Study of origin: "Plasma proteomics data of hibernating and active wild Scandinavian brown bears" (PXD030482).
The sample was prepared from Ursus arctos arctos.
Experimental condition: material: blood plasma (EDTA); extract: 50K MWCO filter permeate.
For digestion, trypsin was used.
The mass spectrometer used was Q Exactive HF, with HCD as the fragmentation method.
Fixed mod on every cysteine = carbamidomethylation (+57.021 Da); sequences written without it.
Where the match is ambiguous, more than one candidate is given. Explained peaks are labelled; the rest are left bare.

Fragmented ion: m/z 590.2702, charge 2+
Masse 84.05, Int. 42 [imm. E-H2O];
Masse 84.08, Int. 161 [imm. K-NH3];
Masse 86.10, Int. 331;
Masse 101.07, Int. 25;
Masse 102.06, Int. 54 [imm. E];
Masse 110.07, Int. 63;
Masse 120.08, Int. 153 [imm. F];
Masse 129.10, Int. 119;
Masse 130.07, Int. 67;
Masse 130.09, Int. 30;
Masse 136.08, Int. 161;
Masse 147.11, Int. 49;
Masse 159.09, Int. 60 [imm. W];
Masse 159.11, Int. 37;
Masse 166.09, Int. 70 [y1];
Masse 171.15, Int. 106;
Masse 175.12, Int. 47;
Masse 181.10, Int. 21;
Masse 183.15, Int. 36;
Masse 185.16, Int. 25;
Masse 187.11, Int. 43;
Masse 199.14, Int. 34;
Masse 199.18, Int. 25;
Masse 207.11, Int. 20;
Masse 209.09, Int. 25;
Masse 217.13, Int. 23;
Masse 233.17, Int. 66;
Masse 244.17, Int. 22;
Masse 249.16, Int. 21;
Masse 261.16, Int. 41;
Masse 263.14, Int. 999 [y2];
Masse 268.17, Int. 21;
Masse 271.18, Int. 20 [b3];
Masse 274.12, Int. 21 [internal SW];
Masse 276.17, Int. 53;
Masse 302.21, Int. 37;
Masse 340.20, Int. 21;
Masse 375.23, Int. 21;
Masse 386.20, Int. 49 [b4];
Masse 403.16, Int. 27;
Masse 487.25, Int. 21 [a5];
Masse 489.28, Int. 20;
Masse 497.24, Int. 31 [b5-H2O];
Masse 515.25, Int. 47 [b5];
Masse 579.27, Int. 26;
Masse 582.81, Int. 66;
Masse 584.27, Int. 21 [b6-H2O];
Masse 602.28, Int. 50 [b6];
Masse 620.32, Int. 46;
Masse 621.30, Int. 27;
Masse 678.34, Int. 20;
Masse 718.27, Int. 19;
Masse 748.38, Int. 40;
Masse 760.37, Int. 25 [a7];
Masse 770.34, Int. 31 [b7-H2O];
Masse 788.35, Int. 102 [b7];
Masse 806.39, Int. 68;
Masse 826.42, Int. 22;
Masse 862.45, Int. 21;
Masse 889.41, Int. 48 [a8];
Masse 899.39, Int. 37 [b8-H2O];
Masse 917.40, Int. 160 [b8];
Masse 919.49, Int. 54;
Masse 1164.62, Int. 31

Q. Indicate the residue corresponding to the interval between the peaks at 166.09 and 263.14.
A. The match is proline (P): gap 97.05, residue mass 97.05.

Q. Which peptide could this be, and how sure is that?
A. KAADESWEPF
P(correct): 0.99

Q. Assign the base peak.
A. m/z 263.14 is due to y2, that is, the last 2 residues (PF), charge 1+.